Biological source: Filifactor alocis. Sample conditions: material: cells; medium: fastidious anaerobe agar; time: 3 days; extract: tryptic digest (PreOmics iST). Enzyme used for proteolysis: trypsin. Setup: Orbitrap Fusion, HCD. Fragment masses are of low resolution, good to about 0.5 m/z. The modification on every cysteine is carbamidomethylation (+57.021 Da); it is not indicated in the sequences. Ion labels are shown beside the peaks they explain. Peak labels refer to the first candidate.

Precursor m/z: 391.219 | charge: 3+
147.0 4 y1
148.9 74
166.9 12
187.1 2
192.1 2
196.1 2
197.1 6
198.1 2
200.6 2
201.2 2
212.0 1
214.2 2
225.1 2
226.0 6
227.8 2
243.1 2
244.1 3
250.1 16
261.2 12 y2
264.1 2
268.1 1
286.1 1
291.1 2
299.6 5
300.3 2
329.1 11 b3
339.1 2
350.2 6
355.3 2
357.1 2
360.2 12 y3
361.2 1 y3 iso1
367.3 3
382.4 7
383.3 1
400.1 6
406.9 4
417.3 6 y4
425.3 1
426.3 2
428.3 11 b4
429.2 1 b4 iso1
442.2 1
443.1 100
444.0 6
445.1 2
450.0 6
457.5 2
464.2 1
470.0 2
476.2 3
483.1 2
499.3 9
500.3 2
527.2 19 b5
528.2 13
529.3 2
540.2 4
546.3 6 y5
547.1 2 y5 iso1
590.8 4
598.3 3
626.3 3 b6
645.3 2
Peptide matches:
1. GDRVVVEGVNK	99%
Modified residues: none; Elemental formula: C49H86N16O17; Theoretical neutral mass: 1170.6357 Da; Intensity explained: 20%; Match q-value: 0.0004; Species: Filifactor alocis; Measured neutral mass: 1170.635 Da